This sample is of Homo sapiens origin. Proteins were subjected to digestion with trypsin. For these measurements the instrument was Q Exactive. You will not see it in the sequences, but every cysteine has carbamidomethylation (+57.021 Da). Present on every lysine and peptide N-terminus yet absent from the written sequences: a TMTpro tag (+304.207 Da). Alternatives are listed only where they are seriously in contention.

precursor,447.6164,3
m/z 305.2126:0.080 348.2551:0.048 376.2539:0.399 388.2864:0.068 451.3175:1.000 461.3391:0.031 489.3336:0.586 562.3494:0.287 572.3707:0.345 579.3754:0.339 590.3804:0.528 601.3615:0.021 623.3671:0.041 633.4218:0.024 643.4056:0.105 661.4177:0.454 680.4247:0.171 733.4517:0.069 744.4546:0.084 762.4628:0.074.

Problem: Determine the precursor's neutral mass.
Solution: 1339.827 Da, which is the difference m/z − 1.00728 multiplied by 3.

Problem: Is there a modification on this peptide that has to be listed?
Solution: None to report.

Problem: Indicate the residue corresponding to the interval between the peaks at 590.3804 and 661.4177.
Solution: The gap amounts to 71.0373; the matching residue is alanine (A) at residue mass 71.0371.

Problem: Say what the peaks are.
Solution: 451.3175 = y1, 579.3754 = y3, 680.4247 = y4, 489.3336 = b2, 590.3804 = b3, 661.4177 = b4, 762.4628 = b5, 562.3494 = y3-NH3, 733.4517 = y5-H2O, 572.3707 = b3-H2O, 643.4056 = b4-H2O, 744.4546 = b5-H2O, 461.3391 = a2, 633.4218 = a4, 305.2126 = intact tag

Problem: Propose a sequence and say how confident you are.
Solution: LATATGAK
Probability: 98%

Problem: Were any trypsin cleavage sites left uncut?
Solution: The peptide contains none.

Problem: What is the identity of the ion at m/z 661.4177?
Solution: m/z 661.4177 is assigned as b4, that is, the first 4 residues (LATA), charge 1+.

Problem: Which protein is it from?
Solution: WD repeat-containing protein 11 (WDR11, Q9BZH6), residues 215 to 222.